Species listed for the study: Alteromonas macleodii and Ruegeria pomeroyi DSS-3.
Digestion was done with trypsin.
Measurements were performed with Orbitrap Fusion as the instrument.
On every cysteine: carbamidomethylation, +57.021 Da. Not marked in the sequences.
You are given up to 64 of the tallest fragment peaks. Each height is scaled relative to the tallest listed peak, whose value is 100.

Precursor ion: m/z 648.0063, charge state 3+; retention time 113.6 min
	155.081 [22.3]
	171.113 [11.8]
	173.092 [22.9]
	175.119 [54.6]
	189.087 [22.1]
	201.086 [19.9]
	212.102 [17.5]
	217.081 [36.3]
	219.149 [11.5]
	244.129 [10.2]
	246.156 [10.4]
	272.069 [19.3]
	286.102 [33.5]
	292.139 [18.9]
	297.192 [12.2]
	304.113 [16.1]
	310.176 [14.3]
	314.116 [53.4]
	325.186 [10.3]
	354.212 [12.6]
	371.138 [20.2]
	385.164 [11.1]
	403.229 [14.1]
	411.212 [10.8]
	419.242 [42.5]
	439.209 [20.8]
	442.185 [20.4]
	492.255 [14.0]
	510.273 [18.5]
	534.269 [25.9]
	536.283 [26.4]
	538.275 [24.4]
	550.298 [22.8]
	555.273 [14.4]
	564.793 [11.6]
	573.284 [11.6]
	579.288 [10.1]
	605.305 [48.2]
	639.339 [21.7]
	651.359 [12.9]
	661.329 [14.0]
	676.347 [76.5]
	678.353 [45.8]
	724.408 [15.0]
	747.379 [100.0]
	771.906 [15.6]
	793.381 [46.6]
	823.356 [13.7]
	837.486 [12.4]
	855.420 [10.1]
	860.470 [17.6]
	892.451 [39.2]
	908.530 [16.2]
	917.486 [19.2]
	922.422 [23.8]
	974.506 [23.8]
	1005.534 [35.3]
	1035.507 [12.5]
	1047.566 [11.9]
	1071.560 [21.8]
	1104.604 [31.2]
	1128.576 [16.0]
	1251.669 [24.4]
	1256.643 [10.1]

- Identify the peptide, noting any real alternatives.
  #1 SESVGIIGAGPGGLAAADMLR 0.99

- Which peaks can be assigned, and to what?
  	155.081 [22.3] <int. GP>
	171.113 [11.8] <int. GI>
	173.092 [22.9] <unknown>
	175.119 [54.6] <y(1)>
	189.087 [22.1] <a(2)>
	201.086 [19.9] <unknown>
	212.102 [17.5] <int. GPG>
	217.081 [36.3] <b(2)>
	219.149 [11.5] <unknown>
	244.129 [10.2] <int. SVG>
	246.156 [10.4] <unknown>
	272.069 [19.3] <unknown>
	286.102 [33.5] <b(3)-H2O>
	292.139 [18.9] <unknown>
	297.192 [12.2] <unknown>
	304.113 [16.1] <b(3)>
	310.176 [14.3] <unknown>
	314.116 [53.4] <unknown>
	325.186 [10.3] <int. PGGL>
	354.212 [12.6] <unknown>
	371.138 [20.2] <unknown>
	385.164 [11.1] <unknown>
	403.229 [14.1] <unknown>
	411.212 [10.8] <unknown>
	419.242 [42.5] <y(3)>
	439.209 [20.8] <unknown>
	442.185 [20.4] <unknown>
	492.255 [14.0] <unknown>
	510.273 [18.5] <unknown>
	534.269 [25.9] <y(4)>
	536.283 [26.4] <y(11)++>
	538.275 [24.4] <unknown>
	550.298 [22.8] <unknown>
	555.273 [14.4] <b(6)-H2O>
	564.793 [11.6] <y(12)++>
	573.284 [11.6] <b(6)>
	579.288 [10.1] <unknown>
	605.305 [48.2] <y(5)>
	639.339 [21.7] <unknown>
	651.359 [12.9] <unknown>
	661.329 [14.0] <unknown>
	676.347 [76.5] <y(6)>
	678.353 [45.8] <unknown>
	724.408 [15.0] <unknown>
	747.379 [100.0] <y(7)>
	771.906 [15.6] <unknown>
	793.381 [46.6] <unknown>
	823.356 [13.7] <unknown>
	837.486 [12.4] <unknown>
	855.420 [10.1] <unknown>
	860.470 [17.6] <y(8)>
	892.451 [39.2] <unknown>
	908.530 [16.2] <unknown>
	917.486 [19.2] <y(9)>
	922.422 [23.8] <unknown>
	974.506 [23.8] <y(10)>
	1005.534 [35.3] <unknown>
	1035.507 [12.5] <unknown>
	1047.566 [11.9] <unknown>
	1071.560 [21.8] <y(11)>
	1104.604 [31.2] <unknown>
	1128.576 [16.0] <y(12)>
	1251.669 [24.4] <unknown>
	1256.643 [10.1] <y(14)>
Further peaks fit a co-eluting peptide: EAMAPGHFVIVDQFIDR (3+, m/z 648.99): b(2) 201.086, y(3) 403.229, y(4) 550.298, y(5) 678.353, y(6) 793.381, y(7) 892.451, y(8) 1005.534, y(9) 1104.604, y(10) 1251.669